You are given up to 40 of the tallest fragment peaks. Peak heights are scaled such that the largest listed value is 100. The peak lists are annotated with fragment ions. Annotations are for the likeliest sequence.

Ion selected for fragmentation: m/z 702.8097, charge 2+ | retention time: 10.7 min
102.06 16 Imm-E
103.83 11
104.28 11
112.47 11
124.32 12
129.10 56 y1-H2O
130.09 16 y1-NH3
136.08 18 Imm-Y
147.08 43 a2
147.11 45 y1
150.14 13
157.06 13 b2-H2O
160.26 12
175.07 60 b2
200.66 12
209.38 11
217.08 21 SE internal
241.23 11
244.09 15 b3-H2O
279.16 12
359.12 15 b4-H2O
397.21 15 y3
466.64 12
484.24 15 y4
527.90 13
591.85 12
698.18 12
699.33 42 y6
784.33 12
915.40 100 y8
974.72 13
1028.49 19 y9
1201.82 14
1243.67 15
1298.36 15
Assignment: SSSDLSESQSSYK
Posterior probability: 0.99
Theoretical neutral mass: 1403.6052 Da
Precursor error: -0.3 ppm
Intensity explained: 69%
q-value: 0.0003
Protein: Transmembrane protein 102 (Tmem102, Q3UPR7)
Protein positions: 211-223
Protein's organism: Mus musculus
Residues whose order the peaks leave open: S3-D4, S6-E7, S8-Q9, S11-Y12

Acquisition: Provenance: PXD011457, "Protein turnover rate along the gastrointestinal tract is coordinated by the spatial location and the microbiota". The sample was prepared from Mus musculus. Sample details: fraction: SAX fraction pH 3. The peptides come from proteins digested with trypsin. The technique used to fragment the peptides was HCD.